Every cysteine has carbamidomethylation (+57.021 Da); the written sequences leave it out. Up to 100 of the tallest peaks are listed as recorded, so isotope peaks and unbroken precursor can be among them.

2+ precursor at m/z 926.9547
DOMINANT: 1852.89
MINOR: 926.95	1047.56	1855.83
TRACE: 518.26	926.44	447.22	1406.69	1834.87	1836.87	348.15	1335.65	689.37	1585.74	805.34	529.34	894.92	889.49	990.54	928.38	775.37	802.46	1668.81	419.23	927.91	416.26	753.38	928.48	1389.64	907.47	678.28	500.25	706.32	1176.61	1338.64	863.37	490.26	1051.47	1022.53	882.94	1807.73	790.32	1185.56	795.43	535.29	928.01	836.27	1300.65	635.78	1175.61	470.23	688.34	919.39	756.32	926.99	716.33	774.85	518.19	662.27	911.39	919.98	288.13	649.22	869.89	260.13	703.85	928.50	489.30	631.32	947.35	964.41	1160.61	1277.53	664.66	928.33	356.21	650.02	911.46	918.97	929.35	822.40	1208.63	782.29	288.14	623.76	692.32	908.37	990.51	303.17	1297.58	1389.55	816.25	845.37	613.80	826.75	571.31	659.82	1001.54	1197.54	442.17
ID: SPYVACQGTSLCILQR, 99%
Mods: only the fixed ones
Error: -1.2 ppm
Explained intensity: 64%
Cleavages seen: 13 of 15
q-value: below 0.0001
Measured neutral mass: 1851.895 Da
Order taken from the database: S1-P2, Q15-R16
Fragment assignments: y2 (303.17), y3 (416.26), y4 (529.34), y5 (689.37), y6 (802.46), y7 (889.49), y8 (990.54), y9 (1047.56), y10 (1175.61), y11 (1335.65), y12 (1406.69), y12 2+ (703.85), y13 2+ (753.38), y14 (1668.81), b3 (348.15), b4 (447.22), b5 (518.26), b6 (678.28), b8 (863.37), b9 (964.41), y12-NH3 (1389.64), b5-H2O (500.25), b8-H2O (845.37), a4 (419.23), a5 (490.26), p 2+ (926.95), p (1852.89), y10 iso1 (1176.61)

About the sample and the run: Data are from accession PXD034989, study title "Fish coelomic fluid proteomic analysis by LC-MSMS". Digestion protease: trypsin. For these measurements the instrument was timsTOF Pro.